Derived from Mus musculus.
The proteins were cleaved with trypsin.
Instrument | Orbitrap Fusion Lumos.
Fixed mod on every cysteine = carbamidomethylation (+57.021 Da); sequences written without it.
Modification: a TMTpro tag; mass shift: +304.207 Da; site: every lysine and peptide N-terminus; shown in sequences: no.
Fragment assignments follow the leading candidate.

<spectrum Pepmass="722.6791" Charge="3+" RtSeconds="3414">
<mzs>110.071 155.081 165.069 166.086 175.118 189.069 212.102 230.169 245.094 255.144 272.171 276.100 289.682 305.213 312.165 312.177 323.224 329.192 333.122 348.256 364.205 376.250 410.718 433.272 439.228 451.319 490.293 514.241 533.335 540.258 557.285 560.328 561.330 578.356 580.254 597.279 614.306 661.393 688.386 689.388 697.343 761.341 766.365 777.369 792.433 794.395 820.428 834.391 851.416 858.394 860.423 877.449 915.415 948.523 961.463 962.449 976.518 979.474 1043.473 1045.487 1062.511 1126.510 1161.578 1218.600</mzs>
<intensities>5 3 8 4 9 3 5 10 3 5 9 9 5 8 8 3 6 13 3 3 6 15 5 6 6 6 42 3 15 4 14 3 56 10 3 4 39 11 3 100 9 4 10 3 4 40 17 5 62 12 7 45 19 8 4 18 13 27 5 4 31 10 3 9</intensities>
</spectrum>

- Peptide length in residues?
  The peptide is 19 residues long.

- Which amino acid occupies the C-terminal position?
  Arginine, written R.

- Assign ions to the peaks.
  175.12 -> y1+ | 272.17 -> y2+ | 329.19 -> y3+ | 557.29 -> y5+ | 614.31 -> y6+ | 761.34 -> y7+ | 858.39 -> y8+ | 915.42 -> y9+ | 1043.47 -> y10+ | 376.25 -> b1+ | 433.27 -> b2+ | 490.29 -> b3+ | 561.33 -> b4+ | 689.39 -> b5+ | 820.43 -> b6+ | 877.45 -> b7+ | 976.52 -> b8+ | 255.14 -> y2-NH3+ | 312.17 -> y3-NH3+ | 540.26 -> y5-NH3+ | 597.28 -> y6-NH3+ | 697.34 -> y7-CH4SO+ | 794.40 -> y8-CH4SO+ | 851.42 -> y9-CH4SO+ | 979.47 -> y10-CH4SO+ | 1126.51 -> y11-CH4SO+ | 860.42 -> b7-NH3+ | 348.26 -> a1+ | 533.34 -> a4+ | 661.39 -> a5+ | 792.43 -> a6+ | 948.52 -> a8+ | 155.08 -> internal GP | 189.07 -> internal MG | 245.09 -> internal PM(+15.99) | 276.10 -> internal M(+15.99)Q | 333.12 -> internal M(+15.99)QG | 305.21 -> intact tag

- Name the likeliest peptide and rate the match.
  AGGAQMGVM(+15.99)QGPM(+15.99)GPMGPR
Estimated confidence: 0.99

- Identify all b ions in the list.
  b1, b2, b3, b4, b5, b6, b7 and b8.

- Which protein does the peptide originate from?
  Collagen alpha-1(II) chain (Col2a1, P28481), residues 191 to 209.